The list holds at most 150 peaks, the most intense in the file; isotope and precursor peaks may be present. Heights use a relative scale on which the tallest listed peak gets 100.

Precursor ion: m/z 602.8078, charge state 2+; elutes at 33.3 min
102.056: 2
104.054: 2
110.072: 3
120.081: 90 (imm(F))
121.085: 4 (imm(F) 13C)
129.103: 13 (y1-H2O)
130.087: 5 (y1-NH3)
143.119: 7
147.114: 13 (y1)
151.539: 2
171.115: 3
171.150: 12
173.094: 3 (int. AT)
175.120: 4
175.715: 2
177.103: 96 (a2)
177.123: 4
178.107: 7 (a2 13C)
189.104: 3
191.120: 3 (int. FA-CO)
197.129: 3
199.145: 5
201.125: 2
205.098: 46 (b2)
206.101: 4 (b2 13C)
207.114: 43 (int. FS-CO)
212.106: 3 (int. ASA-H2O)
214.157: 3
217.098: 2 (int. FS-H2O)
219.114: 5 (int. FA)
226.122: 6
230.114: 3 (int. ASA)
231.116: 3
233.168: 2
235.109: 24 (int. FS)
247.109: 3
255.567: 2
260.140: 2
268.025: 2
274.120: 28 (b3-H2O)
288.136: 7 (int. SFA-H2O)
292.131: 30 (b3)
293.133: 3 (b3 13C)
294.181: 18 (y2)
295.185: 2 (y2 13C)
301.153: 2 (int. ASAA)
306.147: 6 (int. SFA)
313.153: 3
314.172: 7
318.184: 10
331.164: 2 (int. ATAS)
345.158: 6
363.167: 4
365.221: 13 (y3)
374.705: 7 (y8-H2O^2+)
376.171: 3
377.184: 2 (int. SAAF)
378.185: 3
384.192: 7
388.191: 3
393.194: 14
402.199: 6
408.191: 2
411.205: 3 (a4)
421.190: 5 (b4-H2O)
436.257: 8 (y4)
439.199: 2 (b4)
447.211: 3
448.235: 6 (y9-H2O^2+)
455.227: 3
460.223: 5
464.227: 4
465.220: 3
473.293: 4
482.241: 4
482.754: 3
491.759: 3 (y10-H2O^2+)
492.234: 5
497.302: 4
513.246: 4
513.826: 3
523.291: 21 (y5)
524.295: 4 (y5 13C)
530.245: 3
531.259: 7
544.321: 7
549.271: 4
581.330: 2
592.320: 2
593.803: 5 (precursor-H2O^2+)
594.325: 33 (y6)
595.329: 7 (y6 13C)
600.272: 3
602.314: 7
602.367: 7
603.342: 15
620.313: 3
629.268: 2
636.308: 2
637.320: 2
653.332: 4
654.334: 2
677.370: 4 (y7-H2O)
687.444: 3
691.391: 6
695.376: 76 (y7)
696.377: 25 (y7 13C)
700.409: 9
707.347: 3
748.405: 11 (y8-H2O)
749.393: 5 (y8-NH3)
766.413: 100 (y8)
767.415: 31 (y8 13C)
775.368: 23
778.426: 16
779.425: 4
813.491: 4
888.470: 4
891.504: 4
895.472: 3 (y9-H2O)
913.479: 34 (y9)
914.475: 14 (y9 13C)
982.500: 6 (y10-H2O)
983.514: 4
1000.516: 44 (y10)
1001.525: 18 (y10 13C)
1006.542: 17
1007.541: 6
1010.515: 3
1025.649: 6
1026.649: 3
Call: GFSFATASAAFK - confident
Mass error: +7.2 ppm; Share of listed intensity explained: 72%; Bond coverage: 10 of 11; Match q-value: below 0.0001
Another precursor seems to contribute: VVDLSFAGGLAR (2+), giving 175.120 y1, 199.145 b2, 314.172 b3, 544.321 y6, 691.391 y7, 778.426 y8, 891.504 y9, 1006.542 y10

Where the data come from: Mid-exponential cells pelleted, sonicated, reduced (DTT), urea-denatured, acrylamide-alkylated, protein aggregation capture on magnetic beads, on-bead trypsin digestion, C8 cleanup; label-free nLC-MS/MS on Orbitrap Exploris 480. Conditions of this sample: material: cells; genotype: wild type; treatment: electron donor: methanol; dose: 20 mM; medium: sulfate basal medium with cobalt and vitamin B12; time: mid-exponential phase. Protein digestion was performed with trypsin. The peptide ions were fragmented by HCD; the mass spectrometer was Orbitrap Exploris 480.